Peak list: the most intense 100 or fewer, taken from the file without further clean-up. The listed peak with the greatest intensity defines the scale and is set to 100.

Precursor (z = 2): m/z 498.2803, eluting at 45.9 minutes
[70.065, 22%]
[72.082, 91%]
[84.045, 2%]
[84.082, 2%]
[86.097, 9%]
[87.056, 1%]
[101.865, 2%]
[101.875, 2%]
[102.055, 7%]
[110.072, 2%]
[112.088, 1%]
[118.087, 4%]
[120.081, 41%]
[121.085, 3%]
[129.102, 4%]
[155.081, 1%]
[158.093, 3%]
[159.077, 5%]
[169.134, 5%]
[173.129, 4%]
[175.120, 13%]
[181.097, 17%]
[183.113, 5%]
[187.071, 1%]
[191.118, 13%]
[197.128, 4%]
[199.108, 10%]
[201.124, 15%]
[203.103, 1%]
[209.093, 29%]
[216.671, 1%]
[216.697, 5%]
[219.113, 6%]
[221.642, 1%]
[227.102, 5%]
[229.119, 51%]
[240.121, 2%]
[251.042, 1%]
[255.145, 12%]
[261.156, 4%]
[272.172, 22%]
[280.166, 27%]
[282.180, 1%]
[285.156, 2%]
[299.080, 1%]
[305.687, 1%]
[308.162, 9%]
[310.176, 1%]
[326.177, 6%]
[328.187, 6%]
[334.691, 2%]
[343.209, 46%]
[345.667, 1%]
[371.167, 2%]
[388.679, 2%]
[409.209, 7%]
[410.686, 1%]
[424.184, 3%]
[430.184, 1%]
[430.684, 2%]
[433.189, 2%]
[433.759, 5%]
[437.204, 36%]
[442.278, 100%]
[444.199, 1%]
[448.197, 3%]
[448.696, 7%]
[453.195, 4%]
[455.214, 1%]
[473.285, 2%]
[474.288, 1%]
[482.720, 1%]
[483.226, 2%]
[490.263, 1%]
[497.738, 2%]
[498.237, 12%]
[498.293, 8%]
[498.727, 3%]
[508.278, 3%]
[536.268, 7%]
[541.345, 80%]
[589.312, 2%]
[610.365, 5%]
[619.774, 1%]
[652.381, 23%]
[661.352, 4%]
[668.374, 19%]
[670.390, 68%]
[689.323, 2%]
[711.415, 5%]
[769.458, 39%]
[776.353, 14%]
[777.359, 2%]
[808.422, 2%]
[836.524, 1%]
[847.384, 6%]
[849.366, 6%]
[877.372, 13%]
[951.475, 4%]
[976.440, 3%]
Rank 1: EPVEVVAPR 0.99
Chemical formula: C44H74N12O14; Calculated mass: 994.5447 Da; Matched intensity: 68%; Bond coverage: 8 of 8; Species: Homo sapiens; Precursor neutral mass: 994.546 Da; Residues whose order the peaks leave open: none
What each peak is:
- y1, 175.120
- y2, 272.172
- y3, 343.209
- y4, 442.278
- y4 2+, 221.642
- y5, 541.345
- y6, 670.390
- y7, 769.458
- y8 2+, 433.759
- b2, 227.102
- b4, 455.214
- y1-NH3, 158.093
- y2-NH3, 255.145
- y6-H2O, 652.381
- b2-H2O, 209.093
- b3-H2O, 308.162
- b4-H2O, 437.204
- b5-H2O, 536.268
- a1, 102.055
- a2, 199.108
- internal PV-CO, 169.134
- internal PV, 197.128
- internal VE-CO, 201.124
- internal VE, 229.119
- internal VEV-H2O, 310.176
- internal VEV, 328.187
- imm. P, 70.065
- imm. V, 72.082
- imm. E-H2O, 84.045
- imm. R-NH3, 112.088

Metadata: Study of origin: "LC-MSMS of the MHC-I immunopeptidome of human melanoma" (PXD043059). The sample was obtained from Homo sapiens. Conditions of this sample: extract: MHC class I immunoprecipitated peptides. Protease digestion: not performed. Acquisition was done on orbitrap.